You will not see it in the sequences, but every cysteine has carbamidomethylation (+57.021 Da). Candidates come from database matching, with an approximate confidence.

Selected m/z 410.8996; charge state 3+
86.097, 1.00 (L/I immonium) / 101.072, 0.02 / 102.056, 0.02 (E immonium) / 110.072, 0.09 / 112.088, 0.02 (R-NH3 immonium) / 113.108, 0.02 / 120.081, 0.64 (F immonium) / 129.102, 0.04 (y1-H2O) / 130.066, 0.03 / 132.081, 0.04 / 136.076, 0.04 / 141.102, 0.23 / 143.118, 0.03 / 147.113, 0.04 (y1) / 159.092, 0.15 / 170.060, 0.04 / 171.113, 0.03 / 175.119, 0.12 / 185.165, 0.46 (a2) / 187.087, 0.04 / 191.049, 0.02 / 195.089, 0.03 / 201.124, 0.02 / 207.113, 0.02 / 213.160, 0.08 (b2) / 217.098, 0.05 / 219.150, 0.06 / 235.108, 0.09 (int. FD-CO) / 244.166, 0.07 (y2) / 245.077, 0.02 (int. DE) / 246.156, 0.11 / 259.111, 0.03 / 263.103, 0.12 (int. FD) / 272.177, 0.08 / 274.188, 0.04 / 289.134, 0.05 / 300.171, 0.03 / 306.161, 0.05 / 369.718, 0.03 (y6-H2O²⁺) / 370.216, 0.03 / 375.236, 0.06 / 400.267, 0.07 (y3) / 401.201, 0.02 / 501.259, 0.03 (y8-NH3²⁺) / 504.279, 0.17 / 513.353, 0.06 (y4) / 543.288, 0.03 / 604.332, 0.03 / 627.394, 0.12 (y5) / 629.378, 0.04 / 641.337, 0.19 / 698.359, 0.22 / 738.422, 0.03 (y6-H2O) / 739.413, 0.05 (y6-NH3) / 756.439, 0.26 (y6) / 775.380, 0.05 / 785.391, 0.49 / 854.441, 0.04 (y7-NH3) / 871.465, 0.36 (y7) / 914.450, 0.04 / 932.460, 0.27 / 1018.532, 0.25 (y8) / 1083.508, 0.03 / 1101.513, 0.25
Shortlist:
1. LVFDENLRPK | 0.99
Mods: none
Elemental formula: C56H91N15O16
Precursor error: +0.1 ppm
Matched intensity: 54%
Stretches of unproven order: L1-V2

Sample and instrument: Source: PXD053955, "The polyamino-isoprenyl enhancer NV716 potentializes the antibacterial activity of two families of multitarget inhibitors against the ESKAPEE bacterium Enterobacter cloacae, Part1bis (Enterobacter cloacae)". The sample was taken from Enterobacter cloacae. Experimental condition: strain: ATCC 23355; material: cell lysate; extract: streptavidin enrichment of click-labelled proteins. The proteins had been digested by trypsin. These spectra were measured on Q Exactive Plus. The peak lists were processed by MaxQuant, which moves fragments of known charge to their 1+ m/z.